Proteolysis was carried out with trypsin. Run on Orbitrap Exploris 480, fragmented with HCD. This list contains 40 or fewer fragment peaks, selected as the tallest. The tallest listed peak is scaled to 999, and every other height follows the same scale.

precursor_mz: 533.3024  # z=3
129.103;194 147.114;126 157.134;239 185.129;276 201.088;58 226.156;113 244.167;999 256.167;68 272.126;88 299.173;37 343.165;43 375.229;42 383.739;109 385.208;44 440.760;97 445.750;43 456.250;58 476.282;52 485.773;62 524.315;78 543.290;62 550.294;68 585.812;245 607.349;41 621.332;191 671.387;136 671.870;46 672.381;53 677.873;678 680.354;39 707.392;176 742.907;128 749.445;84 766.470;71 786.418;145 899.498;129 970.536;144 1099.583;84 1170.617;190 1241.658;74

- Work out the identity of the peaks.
  129.10: y_1-H2O
147.11: y_1
157.13: a_2
185.13: b_2
201.09: int AE
226.16: y_2-H2O
244.17: y_2
256.17: b_3
272.13: int AAE
343.17: int AAEA
385.21: b_4
456.25: b_5
607.35: y_11 2+
671.87: y_12 2+
677.87: b_13 2+
707.39: y_13 2+
742.91: y_14 2+
899.50: b_9

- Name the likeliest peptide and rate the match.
  LAAEALDKSLRADPK
Confidence: near certain

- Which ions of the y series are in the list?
  y1, y2, y11, y12, y13 and y14.

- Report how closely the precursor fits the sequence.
  The calculated m/z equals 533.3018; accordingly, the error equals +1.2 ppm.

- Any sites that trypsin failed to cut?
  Yes; the enzyme missed 2, after K8 and R11.